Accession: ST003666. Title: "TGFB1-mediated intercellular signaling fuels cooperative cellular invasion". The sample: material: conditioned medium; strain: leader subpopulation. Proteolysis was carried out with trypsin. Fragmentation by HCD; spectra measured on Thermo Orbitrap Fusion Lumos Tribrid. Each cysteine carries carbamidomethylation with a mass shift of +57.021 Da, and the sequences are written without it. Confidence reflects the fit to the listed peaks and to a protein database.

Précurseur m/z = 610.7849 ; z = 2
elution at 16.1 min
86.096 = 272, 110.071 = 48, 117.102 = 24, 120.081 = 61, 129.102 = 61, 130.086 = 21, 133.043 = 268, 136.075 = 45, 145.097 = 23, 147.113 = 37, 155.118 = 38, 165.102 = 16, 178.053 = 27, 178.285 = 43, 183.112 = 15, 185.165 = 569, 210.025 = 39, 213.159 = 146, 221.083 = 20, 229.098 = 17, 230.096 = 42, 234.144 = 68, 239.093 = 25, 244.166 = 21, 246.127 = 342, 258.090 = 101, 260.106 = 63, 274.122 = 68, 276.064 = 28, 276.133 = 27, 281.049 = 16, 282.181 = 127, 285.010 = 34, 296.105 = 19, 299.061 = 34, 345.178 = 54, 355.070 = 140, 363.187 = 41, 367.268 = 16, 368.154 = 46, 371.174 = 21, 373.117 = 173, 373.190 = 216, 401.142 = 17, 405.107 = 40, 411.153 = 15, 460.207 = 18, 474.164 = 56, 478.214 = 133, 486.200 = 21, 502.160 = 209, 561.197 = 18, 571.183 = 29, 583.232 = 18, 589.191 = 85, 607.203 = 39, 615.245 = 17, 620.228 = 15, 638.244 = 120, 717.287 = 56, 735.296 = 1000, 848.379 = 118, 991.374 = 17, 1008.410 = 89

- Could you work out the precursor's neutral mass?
  The neutral mass is 1219.555 Da, from (m/z − 1.00728) × 2.

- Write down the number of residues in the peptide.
  Residues: 10.

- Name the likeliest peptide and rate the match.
  LVCLPCDESK
Assignment confidence: very high, 99%
Not ruled out: none found

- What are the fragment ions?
  86.096 immonium L/I | 129.102 y1-18 | 130.086 y1-17 | 133.043 immonium C(cam) | 147.113 y1 | 185.165 a2 | 213.159 b2 | 230.096 internal-PC-28 | 234.144 y2 | 246.127 internal-CL-28 | 258.090 internal-PC | 260.106 internal-VC | 274.122 internal-CL | 276.064 internal-CD | 345.178 y3-18 | 363.187 y3 | 368.154 y6(2+) | 371.174 internal-CLP | 373.117 internal-PCD | 373.190 b3 | 405.107 internal-CDE | 460.207 y4-18 | 478.214 y4 | 486.200 internal-LPCD | 502.160 internal-PCDE | 589.191 internal-PCDES | 620.228 y5-18 | 638.244 y5 | 717.287 y6-18 | 735.296 y6 | 848.379 y7 | 1008.410 y8

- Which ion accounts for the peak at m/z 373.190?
  The peak at m/z 373.190 comes from b3, that is, the first 3 residues (LVC), charge 1+.

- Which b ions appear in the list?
  b2 and b3.

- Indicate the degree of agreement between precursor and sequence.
  The computed m/z is 610.7861; the error is therefore -2.0 ppm.

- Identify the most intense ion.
  m/z 735.296 is assigned as y6, that is, the last 6 residues (PCDESK), charge 1+.